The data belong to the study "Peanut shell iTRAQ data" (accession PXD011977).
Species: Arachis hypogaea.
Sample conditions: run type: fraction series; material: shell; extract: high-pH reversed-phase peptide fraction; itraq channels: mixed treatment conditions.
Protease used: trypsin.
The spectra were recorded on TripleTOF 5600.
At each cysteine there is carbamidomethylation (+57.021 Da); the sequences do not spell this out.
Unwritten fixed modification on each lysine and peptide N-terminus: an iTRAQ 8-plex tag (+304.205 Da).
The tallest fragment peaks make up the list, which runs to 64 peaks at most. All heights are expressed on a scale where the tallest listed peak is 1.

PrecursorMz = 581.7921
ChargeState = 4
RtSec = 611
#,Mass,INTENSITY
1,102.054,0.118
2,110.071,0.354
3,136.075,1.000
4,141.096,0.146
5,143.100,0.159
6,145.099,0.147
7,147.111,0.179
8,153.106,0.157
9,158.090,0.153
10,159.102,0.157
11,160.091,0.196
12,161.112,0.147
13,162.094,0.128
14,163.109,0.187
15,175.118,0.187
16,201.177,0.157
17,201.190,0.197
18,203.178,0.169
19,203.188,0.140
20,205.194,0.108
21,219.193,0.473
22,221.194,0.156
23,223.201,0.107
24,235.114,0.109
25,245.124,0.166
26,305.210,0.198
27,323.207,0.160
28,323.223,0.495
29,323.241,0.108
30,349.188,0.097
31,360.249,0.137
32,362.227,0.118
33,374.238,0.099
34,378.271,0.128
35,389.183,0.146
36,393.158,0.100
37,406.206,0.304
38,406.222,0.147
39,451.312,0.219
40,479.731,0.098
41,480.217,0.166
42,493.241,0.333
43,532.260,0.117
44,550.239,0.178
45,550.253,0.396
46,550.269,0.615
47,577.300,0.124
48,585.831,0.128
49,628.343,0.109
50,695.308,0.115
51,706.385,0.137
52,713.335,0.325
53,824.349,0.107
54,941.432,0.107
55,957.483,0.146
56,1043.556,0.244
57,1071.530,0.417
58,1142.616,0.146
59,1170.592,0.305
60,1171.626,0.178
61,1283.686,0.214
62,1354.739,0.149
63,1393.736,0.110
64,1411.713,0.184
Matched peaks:
102.05 → Imm-E
110.07 → Imm-H
136.08 → Imm-Y
158.09 → y1-NH3
175.12 → y1
245.12 → y2-NH3
349.19 → y3
389.18 → y4-NH3
406.21 → y4
479.73 → b6^2+
493.24 → y5
550.25 → y6
577.30 → b8-NH3^2+
695.31 → y7-H2O
706.39 → b11^2+
713.34 → y7
824.35 → y8-H2O
941.43 → b6-NH3
1071.53 → b7
1142.62 → a8
1170.59 → b8
1283.69 → b9
1354.74 → b10
1393.74 → b11-H2O
Leading candidate: NEGHDTIVLAGAEYGSGSSR - 0.99
Elemental formula: C90[13C]7H154N29[15N]O36
Monoisotopic mass: 2323.1347 Da
Precursor error: +2.0 ppm
Observed mass: 2323.139 Da